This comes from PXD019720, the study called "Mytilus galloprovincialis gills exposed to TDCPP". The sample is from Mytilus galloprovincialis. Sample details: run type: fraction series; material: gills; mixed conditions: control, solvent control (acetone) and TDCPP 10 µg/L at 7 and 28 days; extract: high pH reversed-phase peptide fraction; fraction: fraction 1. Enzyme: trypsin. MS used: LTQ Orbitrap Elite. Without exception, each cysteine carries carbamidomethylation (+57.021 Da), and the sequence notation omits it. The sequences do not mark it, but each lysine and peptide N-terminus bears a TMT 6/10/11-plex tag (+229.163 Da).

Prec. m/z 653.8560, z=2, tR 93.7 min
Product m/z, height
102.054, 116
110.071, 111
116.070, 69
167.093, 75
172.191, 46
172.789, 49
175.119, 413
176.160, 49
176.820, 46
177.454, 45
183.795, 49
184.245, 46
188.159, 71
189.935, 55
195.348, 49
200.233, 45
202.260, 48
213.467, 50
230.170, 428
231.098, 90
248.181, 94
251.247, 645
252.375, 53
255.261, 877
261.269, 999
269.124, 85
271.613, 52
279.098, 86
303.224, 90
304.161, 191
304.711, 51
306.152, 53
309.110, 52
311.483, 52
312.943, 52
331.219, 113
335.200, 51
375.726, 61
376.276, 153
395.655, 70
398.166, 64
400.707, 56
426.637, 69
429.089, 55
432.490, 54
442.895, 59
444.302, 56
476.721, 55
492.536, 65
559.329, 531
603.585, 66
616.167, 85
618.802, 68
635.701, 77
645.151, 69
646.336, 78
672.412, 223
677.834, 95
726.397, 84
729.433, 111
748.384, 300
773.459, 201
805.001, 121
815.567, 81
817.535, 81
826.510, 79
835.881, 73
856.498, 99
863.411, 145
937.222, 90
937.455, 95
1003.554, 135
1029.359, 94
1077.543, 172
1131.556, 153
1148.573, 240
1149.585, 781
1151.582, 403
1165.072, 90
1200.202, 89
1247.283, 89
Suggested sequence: TLDLTTEER [firm, 99%]
Formula: C52[13C]4H96N13[15N]O21
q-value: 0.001
Source protein: Neurexin (MGAL_10B038868, A0A8B6DK71)
Residues: 1744-1752
Residues whose order the peaks leave open: T6-E7
Fragment ions: 175.119 y1, 304.161 y2, 748.384 y6, 863.411 y7, 331.219 b1, 444.302 b2, 559.329 b3, 672.412 b4, 773.459 b5, 1003.554 b7, 856.498 b6-H2O, 303.224 a1, 102.054 E immonium, 230.170 whole tag